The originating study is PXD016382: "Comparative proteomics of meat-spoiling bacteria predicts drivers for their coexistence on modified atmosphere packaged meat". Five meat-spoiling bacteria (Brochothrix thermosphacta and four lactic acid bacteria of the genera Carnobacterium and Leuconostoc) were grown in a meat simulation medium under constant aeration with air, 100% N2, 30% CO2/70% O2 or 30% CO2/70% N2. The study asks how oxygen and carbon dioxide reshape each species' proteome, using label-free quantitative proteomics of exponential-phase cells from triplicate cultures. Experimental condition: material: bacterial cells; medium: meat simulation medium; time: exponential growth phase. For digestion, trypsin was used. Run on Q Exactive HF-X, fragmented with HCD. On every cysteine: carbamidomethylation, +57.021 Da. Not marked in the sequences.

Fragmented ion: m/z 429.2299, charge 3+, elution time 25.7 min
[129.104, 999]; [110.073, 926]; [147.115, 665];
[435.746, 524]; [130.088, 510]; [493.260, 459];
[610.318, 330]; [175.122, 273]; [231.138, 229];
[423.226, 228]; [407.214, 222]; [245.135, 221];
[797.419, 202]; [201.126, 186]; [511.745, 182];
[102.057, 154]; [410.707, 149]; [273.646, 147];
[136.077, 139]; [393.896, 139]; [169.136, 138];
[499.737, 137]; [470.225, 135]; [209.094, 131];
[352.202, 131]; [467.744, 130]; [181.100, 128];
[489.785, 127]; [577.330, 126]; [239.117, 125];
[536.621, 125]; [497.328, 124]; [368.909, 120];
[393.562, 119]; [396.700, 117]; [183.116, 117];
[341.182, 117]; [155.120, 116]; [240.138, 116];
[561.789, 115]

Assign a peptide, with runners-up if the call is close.
HTLHGYTETVK [very high, 99%]

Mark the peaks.
mz,ion
147.115,y1
577.330,y5
797.419,y7
467.744,y8++
239.117,b2
352.202,b3
245.135,b4++
273.646,b5++
470.225,b8++
129.104,y1-H2O
130.088,y1-NH3
396.700,b7-H2O++
511.745,b9-H2O++
423.226,p-H2O+++
183.116,int TV-H2O
201.126,int TV
102.057,E immonium
110.073,H immonium
136.077,Y immonium

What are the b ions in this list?
b2, b3, b4, b5 and b8.